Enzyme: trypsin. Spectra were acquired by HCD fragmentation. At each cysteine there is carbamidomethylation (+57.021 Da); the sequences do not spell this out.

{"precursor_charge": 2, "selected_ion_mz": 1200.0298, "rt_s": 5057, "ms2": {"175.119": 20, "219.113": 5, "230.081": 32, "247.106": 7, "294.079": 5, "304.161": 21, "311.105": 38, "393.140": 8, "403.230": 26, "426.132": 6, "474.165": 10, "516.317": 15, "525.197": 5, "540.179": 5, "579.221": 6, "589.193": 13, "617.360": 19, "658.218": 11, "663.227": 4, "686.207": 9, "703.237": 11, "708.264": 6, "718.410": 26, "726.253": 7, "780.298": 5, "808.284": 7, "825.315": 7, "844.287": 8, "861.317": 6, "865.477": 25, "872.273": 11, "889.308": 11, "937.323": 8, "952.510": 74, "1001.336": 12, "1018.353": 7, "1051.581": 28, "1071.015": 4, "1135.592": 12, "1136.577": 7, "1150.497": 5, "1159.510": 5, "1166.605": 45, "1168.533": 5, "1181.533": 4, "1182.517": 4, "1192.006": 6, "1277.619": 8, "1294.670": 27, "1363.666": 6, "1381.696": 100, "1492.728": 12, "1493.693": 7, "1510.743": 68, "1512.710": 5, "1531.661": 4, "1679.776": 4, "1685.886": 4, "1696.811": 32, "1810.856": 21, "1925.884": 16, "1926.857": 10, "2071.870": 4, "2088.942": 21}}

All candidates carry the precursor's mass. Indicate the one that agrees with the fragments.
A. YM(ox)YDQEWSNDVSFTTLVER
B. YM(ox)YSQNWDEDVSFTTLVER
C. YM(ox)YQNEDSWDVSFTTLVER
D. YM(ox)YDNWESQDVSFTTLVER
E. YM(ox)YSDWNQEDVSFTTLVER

Selected: D, YM(ox)YDNWESQDVSFTTLVER.

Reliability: 99%
Peak labels:
175.12: y1+
247.11: b2-CH4SO+
304.16: y2+
311.11: b2+
393.14: int YDN
403.23: y3+
426.13: int M(ox)YD
474.17: b3+
516.32: y4+
525.20: b4-CH4SO+
540.18: int M(ox)YDN
579.22: int YDNW
589.19: b4+
617.36: y5+
686.21: b5-NH3+
703.24: b5+
718.41: y6+
825.32: b6-CH4SO+
861.32: a6+
865.48: y7+
889.31: b6+
952.51: y8+
1001.34: b7-NH3+
1018.35: b7+
1051.58: y9+
1166.61: y10+
1277.62: y11-NH3+
1294.67: y11+
1363.67: y12-H2O+
1381.70: y12+
1492.73: y13-H2O+
1493.69: y13-NH3+
1510.74: y13+
1679.78: y14-NH3+
1696.81: y14+
1810.86: y15+
1925.88: y16+
2088.94: y17+